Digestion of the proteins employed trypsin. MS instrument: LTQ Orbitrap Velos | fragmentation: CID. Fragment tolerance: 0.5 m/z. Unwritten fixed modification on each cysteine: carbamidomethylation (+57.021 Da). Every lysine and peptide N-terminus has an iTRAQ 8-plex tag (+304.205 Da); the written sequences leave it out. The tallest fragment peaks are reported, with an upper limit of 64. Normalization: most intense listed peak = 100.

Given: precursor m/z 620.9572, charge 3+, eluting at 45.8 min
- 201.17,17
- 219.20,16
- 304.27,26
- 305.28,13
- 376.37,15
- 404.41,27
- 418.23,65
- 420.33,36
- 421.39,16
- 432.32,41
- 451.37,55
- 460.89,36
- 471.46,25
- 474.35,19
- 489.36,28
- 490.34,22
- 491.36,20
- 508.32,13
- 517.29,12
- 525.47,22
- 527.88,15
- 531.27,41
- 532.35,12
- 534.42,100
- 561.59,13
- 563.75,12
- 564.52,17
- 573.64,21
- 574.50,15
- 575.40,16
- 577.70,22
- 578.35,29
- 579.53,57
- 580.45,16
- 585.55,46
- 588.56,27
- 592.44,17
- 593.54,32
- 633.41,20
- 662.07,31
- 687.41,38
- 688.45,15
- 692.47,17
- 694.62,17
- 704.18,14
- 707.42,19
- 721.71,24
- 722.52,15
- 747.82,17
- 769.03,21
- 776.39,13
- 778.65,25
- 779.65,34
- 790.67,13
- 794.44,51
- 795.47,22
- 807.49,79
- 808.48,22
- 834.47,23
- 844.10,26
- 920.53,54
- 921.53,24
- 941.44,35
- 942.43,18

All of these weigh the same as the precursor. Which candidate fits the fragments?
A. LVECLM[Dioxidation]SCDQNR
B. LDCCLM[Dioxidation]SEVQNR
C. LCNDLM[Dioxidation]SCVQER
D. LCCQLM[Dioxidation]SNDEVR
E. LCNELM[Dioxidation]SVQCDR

C: LCNDLM[Dioxidation]SCVQER.

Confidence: highly likely, 90%
Peak identities: {"304.27": "y2", "418.23": "b1", "432.32": "y3", "471.46": "y7++", "527.88": "y8++", "531.27": "y4", "532.35": "y4 isotope", "578.35": "b2", "585.55": "y9++", "692.47": "b3", "779.65": "b10++", "807.49": "b4", "808.48": "b4 isotope", "844.10": "b11++", "920.53": "b5", "921.53": "b5 isotope", "941.44": "y7", "942.43": "y7 isotope"}